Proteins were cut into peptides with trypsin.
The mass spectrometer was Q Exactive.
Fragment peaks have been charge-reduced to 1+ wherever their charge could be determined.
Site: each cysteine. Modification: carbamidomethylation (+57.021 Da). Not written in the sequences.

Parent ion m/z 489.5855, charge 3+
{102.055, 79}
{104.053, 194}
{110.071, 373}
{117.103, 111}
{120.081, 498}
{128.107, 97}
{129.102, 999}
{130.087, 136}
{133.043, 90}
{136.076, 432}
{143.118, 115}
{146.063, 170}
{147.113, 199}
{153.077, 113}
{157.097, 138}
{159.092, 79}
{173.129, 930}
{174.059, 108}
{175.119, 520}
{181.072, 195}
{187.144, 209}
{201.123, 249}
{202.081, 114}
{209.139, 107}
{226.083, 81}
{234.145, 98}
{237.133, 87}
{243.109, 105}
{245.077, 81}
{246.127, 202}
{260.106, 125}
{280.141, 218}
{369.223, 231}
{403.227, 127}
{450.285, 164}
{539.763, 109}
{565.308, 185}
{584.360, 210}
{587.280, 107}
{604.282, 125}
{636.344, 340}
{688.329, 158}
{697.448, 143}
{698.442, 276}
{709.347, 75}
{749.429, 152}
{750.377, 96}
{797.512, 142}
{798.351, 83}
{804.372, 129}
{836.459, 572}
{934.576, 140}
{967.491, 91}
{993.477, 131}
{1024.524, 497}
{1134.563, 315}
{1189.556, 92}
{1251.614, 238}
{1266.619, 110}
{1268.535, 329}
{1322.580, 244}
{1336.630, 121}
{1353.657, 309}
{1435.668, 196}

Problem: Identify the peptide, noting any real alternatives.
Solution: ISNQGMSLADFKR
How sure: near certain

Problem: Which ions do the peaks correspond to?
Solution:
104.05  imm. M
120.08  imm. F
173.13  a2+
175.12  y1+
201.12  b2+
450.29  y3+
565.31  y4+
636.34  y5+
749.43  y6+
836.46  y7+
967.49  y8+
1024.52  y9+
1134.56  y10-H2O+
1266.62  y11+
1336.63  y12-NH3+
1353.66  y12+

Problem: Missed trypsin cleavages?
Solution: 1 left uncut: after K12.

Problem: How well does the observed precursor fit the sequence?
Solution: The calculated m/z comes out at 489.5855, for an error of -0.1 ppm.